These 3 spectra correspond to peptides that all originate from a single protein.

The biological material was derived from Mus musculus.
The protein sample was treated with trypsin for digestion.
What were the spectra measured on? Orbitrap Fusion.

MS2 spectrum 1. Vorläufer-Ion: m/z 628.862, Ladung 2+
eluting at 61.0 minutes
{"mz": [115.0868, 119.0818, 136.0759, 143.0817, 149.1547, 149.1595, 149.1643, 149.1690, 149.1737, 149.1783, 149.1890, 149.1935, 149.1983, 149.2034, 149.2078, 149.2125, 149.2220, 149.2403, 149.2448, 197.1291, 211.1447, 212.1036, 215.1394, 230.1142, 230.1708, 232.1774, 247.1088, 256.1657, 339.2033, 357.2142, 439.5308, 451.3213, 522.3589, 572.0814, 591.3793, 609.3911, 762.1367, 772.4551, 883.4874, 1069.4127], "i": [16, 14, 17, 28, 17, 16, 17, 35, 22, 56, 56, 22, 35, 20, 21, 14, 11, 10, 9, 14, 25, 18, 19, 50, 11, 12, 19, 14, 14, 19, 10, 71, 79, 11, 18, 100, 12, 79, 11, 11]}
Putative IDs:
1) AALTQYSAK[+304.2071] (prob. 99%)
Peak annotations: a2 115.09, imm. Y 136.08, b2 143.08, internal-LT-H2O 197.13, internal-TQ-H2O 212.10, internal-LT 215.14, internal-TQ 230.11, b3 256.17, b4-H2O 339.20, b4 357.21, y1 451.32, y2 522.36, y3-H2O 591.38, y3 609.39, y4 772.46, y5-NH3 883.49

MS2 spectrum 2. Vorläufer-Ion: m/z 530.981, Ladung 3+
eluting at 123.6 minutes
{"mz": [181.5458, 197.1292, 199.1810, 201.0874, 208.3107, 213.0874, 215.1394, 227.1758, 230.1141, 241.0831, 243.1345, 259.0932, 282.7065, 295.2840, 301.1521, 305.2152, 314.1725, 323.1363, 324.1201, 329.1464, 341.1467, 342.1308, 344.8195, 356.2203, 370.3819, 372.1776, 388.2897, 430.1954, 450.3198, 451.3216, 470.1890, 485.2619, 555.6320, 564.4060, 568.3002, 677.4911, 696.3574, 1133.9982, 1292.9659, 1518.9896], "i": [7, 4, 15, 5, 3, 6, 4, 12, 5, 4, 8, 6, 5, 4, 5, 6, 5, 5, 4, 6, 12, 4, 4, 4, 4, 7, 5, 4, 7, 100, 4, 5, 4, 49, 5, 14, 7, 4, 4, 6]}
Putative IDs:
1) LLEETQAELLK[+304.2071] (prob. 99%)
Peak annotations: a2 199.18, internal-AE 201.09, internal-LE-CO 215.14, b2 227.18, internal-TQ 230.11, internal-EE-H2O 241.08, internal-LE 243.13, internal-EE 259.09, y2^2 282.71, internal-TQA 301.15, tag ion 305.22, internal-AEL 314.17, internal-QAE 329.15, b3 356.22, internal-LEE 372.18, internal-ETQA 430.20, y1 451.32, b4 485.26, y2 564.41, b5-H2O 568.30, y3 677.49, b6-H2O 696.36

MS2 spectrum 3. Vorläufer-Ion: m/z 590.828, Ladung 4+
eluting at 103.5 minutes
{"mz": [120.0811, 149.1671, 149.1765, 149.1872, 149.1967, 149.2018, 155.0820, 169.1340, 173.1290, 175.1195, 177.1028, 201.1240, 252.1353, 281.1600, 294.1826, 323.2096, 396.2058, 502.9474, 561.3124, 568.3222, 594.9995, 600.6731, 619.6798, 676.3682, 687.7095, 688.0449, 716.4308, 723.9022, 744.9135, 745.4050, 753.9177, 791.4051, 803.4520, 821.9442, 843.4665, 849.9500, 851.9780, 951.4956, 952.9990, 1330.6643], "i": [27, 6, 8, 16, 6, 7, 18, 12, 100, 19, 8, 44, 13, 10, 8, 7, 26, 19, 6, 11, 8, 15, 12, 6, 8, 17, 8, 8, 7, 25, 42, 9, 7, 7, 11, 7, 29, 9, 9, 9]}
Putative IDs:
1) SLVGFGPPVPAK[+304.2071]DTETRER (prob. 99%)
Peak annotations: imm. F 120.08, internal-GP 155.08, a2 173.13, y1 175.12, b2 201.12, internal-GPP 252.14, y4^2 281.16, internal-PPV 294.18, y6^2 396.21, y10^3 502.95, y12^3 568.32, y13^3 600.67, y14^3 619.68, y16^3 687.71, y16^3 M+1 688.04, internal-PAK[+304.2071]D 716.43, y10-H2O^2 744.91, y10-NH3^2 745.41, y10^2 753.92, y6 791.41, y11^2 803.45, y12-NH3^2 843.47, y12^2 851.98

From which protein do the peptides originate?
SRC kinase signaling inhibitor 1 (Srcin1, Q9QWI6).

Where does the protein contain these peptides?
SLVGFGPPVPAKDTETRER (617-635), AALTQYSAK (987-995), LLEETQAELLK (1000-1010).

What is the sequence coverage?
Coverage: 39 of 1250 residues, 3%.